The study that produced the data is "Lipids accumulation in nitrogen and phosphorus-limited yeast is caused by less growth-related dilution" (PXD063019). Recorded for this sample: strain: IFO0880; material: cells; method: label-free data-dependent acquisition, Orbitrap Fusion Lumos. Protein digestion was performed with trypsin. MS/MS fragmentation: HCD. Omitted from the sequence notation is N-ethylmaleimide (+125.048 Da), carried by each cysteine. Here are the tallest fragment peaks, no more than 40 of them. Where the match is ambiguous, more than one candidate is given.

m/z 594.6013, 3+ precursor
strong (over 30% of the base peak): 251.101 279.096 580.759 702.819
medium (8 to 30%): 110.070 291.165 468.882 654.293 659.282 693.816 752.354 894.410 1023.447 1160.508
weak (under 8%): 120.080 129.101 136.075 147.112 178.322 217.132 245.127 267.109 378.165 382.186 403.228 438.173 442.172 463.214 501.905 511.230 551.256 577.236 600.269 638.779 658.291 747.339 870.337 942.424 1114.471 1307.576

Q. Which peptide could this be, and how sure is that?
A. DYVPFHEFFHGDSGK
How sure: confident, 99%

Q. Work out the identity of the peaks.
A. 147.112 (y1), 291.165 (y3), 463.214 (y5), 600.269 (y6), 747.339 (y7), 894.410 (y8), 1023.447 (y9), 1160.508 (y10), 580.759 (y10^2+), 1307.576 (y11), 654.293 (y11^2+), 702.819 (y12^2+), 468.882 (y12^3+), 752.354 (y13^2+), 501.905 (y13^3+), 279.096 (b2), 378.165 (b3), 129.101 (y1-H2O), 693.816 (y12-H2O^2+), 251.101 (a2), 217.132 (PF-CO internal), 245.127 (PF internal), 267.109 (HE internal), 382.186 (PFH internal), 511.230 (PFHE internal), 658.291 (PFHEF internal), 110.070 (imm. H), 120.080 (imm. F), 136.075 (imm. Y)